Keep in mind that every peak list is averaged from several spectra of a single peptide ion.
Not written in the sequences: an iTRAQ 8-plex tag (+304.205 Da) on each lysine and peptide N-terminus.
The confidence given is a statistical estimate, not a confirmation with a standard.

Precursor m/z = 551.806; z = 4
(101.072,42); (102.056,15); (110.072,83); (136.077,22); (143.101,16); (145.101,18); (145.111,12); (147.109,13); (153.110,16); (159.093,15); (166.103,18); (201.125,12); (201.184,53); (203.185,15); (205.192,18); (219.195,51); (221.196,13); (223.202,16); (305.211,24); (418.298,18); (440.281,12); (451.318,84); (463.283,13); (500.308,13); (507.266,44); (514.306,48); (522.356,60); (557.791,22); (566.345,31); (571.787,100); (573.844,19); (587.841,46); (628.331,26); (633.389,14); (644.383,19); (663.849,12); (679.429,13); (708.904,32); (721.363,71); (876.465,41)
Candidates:
* IDDIDHEIADLQAK (high, 99%)
Protein match: Proline/betaine transporter (proP, P0C0L7)
Location: 474-487
Organism: Escherichia coli
Order taken from the database: D2-D5, L11-Q12
Annotation: 101.072 (immonium Q); 102.056 (immonium E); 110.072 (immonium H); 305.211 (intact tag); 418.298 (b1); 451.318 (y1); 507.266 (b6^2); 522.356 (y2); 571.787 (b7^2); 587.841 (y8-NH3^2); 628.331 (b8^2); 633.389 (y3-NH3); 663.849 (b9^2); 721.363 (b10^2); 876.465 (b5)

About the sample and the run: The sample is from Escherichia coli. Fragmentation method: HCD.